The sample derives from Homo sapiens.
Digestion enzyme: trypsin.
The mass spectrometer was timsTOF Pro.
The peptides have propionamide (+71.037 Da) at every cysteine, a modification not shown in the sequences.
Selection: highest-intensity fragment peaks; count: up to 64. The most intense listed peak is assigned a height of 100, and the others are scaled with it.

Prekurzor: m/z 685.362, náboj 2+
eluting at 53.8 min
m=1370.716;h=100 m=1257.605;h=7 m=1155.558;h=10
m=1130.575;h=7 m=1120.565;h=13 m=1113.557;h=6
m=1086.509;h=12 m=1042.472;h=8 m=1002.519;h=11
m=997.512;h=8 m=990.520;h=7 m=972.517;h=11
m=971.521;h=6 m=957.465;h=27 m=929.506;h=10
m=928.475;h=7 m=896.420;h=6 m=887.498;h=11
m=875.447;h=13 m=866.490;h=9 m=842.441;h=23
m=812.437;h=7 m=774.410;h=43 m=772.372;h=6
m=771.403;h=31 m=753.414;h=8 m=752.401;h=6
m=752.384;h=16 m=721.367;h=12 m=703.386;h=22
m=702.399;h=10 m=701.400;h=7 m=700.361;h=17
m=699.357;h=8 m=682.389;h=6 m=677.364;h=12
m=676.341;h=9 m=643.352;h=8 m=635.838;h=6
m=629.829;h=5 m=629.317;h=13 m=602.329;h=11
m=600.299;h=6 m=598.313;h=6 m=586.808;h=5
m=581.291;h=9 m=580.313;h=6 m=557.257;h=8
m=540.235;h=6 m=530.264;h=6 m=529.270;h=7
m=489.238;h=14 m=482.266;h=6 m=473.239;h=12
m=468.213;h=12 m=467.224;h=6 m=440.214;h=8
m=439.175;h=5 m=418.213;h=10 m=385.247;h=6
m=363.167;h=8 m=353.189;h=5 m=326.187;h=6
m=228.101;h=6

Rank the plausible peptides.
LGIEDAAGLGGPDGK (prob. 0.99)

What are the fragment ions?
  473.24 y5
  530.26 y6
  581.29 b6-H2O
  600.30 y13(2+)
  643.35 y7
  676.34 parent-H2O(2+)
  700.36 y8
  771.40 y9
  842.44 y10
  957.47 y11
  1086.51 y12

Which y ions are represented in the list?
y5, y6, y7, y8, y9, y10, y11, y12 and y13.

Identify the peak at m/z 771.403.
It is y9 at m/z 771.403: the last 9 residues (AGLGGPDGK), charge 1+.